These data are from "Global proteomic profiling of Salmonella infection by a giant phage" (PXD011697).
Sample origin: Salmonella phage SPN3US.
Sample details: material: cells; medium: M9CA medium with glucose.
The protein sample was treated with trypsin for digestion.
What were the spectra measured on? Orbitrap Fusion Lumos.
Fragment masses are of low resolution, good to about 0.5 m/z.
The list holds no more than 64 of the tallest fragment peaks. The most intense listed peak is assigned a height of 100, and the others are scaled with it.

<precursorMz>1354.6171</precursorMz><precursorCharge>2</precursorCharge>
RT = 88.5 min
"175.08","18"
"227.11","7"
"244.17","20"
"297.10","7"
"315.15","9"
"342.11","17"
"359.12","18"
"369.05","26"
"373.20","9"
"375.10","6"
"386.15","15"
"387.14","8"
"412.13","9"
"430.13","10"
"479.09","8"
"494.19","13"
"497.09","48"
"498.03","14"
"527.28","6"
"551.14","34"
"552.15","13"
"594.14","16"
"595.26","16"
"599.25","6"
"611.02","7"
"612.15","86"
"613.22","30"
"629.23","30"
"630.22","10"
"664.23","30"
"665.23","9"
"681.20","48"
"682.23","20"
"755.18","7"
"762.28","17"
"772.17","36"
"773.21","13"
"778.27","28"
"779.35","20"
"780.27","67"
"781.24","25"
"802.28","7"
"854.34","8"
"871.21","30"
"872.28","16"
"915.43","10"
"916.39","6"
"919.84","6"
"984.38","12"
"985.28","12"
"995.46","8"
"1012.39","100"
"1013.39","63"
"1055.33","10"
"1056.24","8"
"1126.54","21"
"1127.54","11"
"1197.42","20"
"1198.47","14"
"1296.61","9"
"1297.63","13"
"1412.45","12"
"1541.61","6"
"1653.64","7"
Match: (pyro)-QAADQDC(cam)VLALEDVANPHNLGGMMR
Conf.: 0.99
Lower-ranked matches: n/a
PTMs: cyclisation to pyroglutamate on the N-terminus and carbamidomethylation on C7; Formula: C111H178N34O39S3; Matched intensity: 64%; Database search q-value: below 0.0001; Observed mass: 2707.220 Da
Identified fragments: 1012.39 (y(9)) | 612.15 (b(6)) | 1013.39 (y(9) 13C) | 497.09 (b(5)) | 772.17 (b(7)) | 551.14 (y(5)) | 613.22 (b(6) 13C) | 871.21 (b(8)) | 664.23 (y(6)) | 778.27 (y(7)) | 369.05 (b(4)) | 1126.54 (y(10)) | 1197.42 (y(11)) | 175.08 (y(1)) | 872.28 (b(8) 13C) | 594.14 (b(6)-H2O) | 1198.47 (y(11) 13C) | 498.03 (b(5) 13C) | 494.19 (y(4)) | 1297.63 (b(12)) | 773.21 (b(7) 13C) | 552.15 (y(5) 13C) | 1412.45 (b(13)) | 984.38 (b(9)) | 1127.54 (y(10) 13C) | 1055.33 (b(10)) | 915.43 (y(8)) | 1296.61 (y(12)) | 665.23 (y(6) 13C) | 995.46 (y(9)-NH3) | 479.09 (b(5)-H2O) | 1056.24 (b(10) 13C) | 1653.64 (y(15)) | 755.18 (b(7)-NH3) | 916.39 (y(8) 13C) | 919.84 (y(17)²⁺)